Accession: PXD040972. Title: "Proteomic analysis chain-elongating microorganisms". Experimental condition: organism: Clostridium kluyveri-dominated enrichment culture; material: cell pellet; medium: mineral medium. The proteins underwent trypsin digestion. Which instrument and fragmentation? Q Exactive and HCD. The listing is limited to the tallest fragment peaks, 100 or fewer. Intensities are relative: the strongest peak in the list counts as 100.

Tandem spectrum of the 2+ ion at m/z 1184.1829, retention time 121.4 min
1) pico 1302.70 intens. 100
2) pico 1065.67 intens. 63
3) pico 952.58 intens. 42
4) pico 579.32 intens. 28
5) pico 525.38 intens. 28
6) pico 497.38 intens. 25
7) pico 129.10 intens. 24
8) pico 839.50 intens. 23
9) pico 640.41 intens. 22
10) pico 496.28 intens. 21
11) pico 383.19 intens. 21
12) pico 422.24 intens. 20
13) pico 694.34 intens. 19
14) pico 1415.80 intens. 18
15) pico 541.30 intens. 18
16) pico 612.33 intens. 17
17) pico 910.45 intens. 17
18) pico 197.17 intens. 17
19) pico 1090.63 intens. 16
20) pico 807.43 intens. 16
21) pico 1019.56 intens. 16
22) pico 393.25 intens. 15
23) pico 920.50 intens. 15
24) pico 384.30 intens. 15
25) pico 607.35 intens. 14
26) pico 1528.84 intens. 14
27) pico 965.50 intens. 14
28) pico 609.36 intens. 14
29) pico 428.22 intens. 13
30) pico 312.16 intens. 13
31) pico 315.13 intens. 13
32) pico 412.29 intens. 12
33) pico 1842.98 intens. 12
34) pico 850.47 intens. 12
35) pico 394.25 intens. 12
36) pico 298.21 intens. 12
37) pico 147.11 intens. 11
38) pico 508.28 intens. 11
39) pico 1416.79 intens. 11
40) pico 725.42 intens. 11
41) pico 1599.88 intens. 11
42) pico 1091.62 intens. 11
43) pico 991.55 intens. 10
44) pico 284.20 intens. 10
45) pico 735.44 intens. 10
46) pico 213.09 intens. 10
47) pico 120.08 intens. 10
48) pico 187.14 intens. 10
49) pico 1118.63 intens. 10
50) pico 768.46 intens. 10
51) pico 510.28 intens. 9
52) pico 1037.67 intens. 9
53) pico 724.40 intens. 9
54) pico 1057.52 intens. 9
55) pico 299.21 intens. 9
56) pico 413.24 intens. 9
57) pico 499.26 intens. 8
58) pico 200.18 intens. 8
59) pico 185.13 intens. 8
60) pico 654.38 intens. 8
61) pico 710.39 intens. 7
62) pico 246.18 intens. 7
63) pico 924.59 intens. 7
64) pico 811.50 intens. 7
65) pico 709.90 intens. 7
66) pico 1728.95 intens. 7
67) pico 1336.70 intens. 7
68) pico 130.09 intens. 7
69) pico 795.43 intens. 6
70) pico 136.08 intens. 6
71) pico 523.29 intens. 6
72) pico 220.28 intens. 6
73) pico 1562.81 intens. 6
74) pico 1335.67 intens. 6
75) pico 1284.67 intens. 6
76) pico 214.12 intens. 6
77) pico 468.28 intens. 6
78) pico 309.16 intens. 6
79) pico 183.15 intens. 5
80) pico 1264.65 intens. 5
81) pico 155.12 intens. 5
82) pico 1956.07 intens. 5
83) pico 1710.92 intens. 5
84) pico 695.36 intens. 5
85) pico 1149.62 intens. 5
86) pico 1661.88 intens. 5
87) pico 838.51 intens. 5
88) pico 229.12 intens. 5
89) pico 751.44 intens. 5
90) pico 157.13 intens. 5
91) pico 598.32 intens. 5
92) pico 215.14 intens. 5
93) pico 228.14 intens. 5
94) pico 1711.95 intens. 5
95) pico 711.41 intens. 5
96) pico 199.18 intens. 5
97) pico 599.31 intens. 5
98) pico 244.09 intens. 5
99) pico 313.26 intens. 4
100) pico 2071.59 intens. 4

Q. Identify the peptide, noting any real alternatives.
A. KVALIDQALIPDVAILDADFVK, 0.99

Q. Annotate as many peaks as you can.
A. {"y12": 1302.70, "b10": 1065.67, "b9": 952.58, "y5": 579.32, "b5": 525.38, "a5": 497.38, "y1-H2O": 129.10, "b8": 839.50, "b6": 640.41, "int PDVAI": 496.28, "int PDVA": 383.19, "y6": 694.34, "y10": 1090.63, "y7": 807.43, "y3": 393.25, "y8": 920.50, "a4": 384.30, "int PDVAIL": 609.36, "int IDQA": 428.22, "int PDV": 312.16, "int DQA": 315.13, "b4": 412.29, "y17": 1842.98, "int ALI": 298.21, "y1": 147.11, "y4": 508.28, "y15": 1599.88, "y9": 991.55, "int VAL": 284.20, "int PD": 213.09, "Imm-F": 120.08, "b7": 768.46, "a10": 1037.67, "b3": 299.21, "int ALID": 413.24, "a2": 200.18, "int AL": 185.13, "y2": 246.18, "a9": 924.59, "a8": 811.50, "y1-NH3": 130.09, "y18": 1956.07, "y16-NH3": 1710.92, "int ID": 229.12, "b7-NH3": 751.44, "int AL-CO": 157.13, "int DQ": 244.09}

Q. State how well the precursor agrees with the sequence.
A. The calculated m/z equals 1184.1803; accordingly, the error equals +2.2 ppm.